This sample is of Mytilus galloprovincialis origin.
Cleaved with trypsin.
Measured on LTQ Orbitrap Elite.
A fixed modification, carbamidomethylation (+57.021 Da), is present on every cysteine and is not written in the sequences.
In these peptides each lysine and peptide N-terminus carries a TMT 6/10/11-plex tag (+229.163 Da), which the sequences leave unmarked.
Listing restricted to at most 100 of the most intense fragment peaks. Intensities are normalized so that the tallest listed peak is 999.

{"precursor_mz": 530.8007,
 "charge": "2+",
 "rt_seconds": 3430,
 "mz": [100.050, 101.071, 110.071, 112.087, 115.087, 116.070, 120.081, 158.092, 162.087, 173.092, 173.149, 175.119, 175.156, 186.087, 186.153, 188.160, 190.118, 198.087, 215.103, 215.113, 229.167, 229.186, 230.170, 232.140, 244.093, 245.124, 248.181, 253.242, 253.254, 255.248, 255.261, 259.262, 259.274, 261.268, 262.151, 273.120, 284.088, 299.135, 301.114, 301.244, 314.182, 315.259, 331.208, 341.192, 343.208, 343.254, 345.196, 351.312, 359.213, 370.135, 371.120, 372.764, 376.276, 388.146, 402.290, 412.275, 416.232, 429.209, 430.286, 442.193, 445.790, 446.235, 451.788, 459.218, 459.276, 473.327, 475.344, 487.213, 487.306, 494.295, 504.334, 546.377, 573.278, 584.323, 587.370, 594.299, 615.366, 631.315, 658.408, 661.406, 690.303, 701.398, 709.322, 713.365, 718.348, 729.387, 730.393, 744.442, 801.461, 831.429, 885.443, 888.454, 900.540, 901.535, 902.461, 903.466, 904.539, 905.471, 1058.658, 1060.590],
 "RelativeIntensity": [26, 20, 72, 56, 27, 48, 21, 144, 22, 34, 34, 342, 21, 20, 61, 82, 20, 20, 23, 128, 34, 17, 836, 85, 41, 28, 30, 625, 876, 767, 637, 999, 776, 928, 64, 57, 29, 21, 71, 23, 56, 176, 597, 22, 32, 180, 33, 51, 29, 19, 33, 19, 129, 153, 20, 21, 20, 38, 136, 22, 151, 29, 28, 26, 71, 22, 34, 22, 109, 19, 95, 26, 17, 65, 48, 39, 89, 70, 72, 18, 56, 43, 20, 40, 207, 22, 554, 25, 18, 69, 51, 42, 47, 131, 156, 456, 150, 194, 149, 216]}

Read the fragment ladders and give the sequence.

Neutral mass 1059.587 Da (precursor m/z 530.8007, 2+).

y ladder (C-terminus first), start = water + proton (19.018):
y1 175.119: +156.101 = R
y2 232.140: +57.021 = G
y3 331.208: +99.068 = V
y4 446.235: +115.027 = D
y6 631.315: +185.080 = a gap (could be A + N, or G + Q, in either order)
y7 718.348: +87.033 = S
From the end of the y ladder to the whole peptide (MH+): 342.25 = L/I with the terminal +229.16

b series, reading in from the N-terminus, initial value a proton (1.007):
b1 343.254: +342.247 = L/I with the terminal +229.16
b2 430.286: +87.032 = S
b3 487.306: +57.020 = G
b4 615.366: +128.060 = Q
b5 730.393: +115.027 = D
Mass difference, last b ion to MH+ minus H2O: 312.19 = a mass that would fit R + R

ISGQDVGR is the matched peptide, and its calculated mass is 1059.588 Da. Note that the steps do not separate L from I.

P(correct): 0.99
Annotated peaks:
mz,ion
101.071,imm(Q)
112.087,imm(R-NH3)
158.092,y1-NH3
175.119,y1
215.113,y2-NH3
230.170,intact tag
232.140,y2
273.120,internal-SGQ
301.114,internal-GQD
314.182,y3-NH3
315.259,a1
331.208,y3
343.254,b1
388.146,internal-SGQD
402.290,a2
412.275,b2-H2O
429.209,y4-NH3
430.286,b2
446.235,y4
487.306,b3
587.370,a4
615.366,b4
631.315,y6
713.365,b5-NH3
718.348,y7
730.393,b5
1060.590,prec